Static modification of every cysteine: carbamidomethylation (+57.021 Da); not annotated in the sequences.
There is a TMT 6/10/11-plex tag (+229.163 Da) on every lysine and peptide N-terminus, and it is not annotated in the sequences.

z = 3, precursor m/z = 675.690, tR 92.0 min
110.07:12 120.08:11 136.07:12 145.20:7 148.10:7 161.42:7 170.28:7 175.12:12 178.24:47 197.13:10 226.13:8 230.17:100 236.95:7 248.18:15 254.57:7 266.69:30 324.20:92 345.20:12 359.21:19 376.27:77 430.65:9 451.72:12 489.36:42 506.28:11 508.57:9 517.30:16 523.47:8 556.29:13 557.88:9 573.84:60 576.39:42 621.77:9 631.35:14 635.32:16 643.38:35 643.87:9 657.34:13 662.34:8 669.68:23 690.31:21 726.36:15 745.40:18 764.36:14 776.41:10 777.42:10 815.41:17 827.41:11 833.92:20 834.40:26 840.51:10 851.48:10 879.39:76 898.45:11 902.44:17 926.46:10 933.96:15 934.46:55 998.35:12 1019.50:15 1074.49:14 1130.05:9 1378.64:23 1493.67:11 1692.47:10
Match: EFEEDLTGIDDRK
How sure: confident
Mods: only the fixed ones
Chemical formula: C82[13C]8H143N19[15N]2O31
Explained intensity: 48%
Bonds covered: 9 of 12
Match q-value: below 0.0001
Taxon: Felis catus
Measured neutral mass: 2024.048 Da
Order not shown by the fragments: T7-D10
Explained peaks: {"imm F": 120.08, "intact tag": 230.17, "y2^2+": 266.69, "y3^2+": 324.20, "b1": 359.21, "y1": 376.27, "b2": 506.28, "y7^2+": 517.30, "y8^2+": 573.84, "y9^2+": 631.35, "b3": 635.32, "p-H2O^3+": 669.68, "y4-NH3": 745.40, "b4": 764.36, "y12^2+": 833.92, "b5": 879.39, "b10": 1378.64, "b11": 1493.67}

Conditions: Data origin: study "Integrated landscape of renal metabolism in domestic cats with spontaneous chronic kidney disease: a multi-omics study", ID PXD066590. The sample was taken from Felis catus. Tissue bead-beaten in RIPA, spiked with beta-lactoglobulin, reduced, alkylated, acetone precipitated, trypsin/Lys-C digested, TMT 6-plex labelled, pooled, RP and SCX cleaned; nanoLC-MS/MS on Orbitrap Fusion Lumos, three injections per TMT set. Conditions of this sample: material: kidney cortex. The digest was prepared with trypsin. Data acquired on Orbitrap Fusion Lumos.